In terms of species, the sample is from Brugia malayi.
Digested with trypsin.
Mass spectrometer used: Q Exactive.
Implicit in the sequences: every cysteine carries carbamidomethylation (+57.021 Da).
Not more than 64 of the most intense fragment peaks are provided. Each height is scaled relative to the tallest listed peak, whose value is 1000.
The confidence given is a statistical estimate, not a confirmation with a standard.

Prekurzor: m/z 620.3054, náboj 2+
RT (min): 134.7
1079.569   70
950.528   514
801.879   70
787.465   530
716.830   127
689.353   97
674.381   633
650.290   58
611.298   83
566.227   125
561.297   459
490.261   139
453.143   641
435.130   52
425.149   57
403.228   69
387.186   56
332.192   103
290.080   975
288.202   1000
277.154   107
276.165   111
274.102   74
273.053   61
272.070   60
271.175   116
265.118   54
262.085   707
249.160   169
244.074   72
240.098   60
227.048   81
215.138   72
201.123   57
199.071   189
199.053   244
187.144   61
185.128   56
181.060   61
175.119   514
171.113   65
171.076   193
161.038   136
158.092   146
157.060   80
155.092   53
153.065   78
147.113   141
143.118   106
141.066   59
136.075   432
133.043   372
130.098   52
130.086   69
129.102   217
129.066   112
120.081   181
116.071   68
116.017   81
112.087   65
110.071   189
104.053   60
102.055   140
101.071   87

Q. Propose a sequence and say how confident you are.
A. CEYLLASDLR
Match confidence: confident
Next best: none close

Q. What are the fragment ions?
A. 102.055 = immonium E; 112.087 = immonium R-NH3; 133.043 = a1; 136.075 = immonium Y; 158.092 = y1-NH3; 175.119 = y1; 185.128 = int. LA; 249.160 = int. YL-CO; 262.085 = a2; 271.175 = y2-NH3; 272.070 = b2-H2O; 274.102 = int. ASD; 277.154 = int. YL; 288.202 = y2; 290.080 = b2; 387.186 = int. LASD; 403.228 = y3; 425.149 = a3; 435.130 = b3-H2O; 453.143 = b3; 490.261 = y4; 561.297 = y5; 566.227 = b4; 611.298 = p-H2O++; 674.381 = y6; 787.465 = y7; 950.528 = y8; 1079.569 = y9

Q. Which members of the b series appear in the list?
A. b2, b3 and b4.

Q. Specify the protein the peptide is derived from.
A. Vitellogenin domain-containing protein (Bm14109, A0A4E9FEZ1), residues 2620 to 2629 (other genes whose proteins hold it: 1).

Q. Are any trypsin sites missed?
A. No site was missed.